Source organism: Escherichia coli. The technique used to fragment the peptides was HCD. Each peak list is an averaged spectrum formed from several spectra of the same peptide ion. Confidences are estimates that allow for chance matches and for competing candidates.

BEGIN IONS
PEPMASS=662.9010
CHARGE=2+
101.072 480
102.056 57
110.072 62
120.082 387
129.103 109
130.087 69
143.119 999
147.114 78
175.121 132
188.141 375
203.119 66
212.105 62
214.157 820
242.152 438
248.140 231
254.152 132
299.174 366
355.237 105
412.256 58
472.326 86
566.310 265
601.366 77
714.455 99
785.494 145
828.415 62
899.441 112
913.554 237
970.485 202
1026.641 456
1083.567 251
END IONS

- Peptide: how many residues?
  11 residues long.

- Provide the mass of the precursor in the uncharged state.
  Subtract 1.00728 from the m/z and multiply the result by 2: 1323.787 Da.

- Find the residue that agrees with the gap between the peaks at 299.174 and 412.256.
  The distance between the peaks is 113.082, which fits the residue mass of leucine or isoleucine (L/I), 113.084.

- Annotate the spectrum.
  175.12 y1 | 472.33 y4 | 601.37 y5 | 714.46 y6 | 785.49 y7 | 913.55 y8 | 1026.64 y9 | 299.17 b2 | 412.26 b3 | 143.12 a1 | 101.07 imm. Q | 102.06 imm. E

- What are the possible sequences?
  [Carbamidomethyl]-LQLQALEALLR (0.99)

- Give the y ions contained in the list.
  y1, y4, y5, y6, y7, y8 and y9.

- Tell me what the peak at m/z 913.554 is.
  That's y8 at m/z 913.554, in other words the last 8 residues (QALEALLR), charge 1+.

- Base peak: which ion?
  Peak m/z 143.119 -> a1: the first residue (L), charge 1+, minus CO.

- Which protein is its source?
  Uncharacterized protein YqcC (yqcC, Q46919), residues 9 to 19.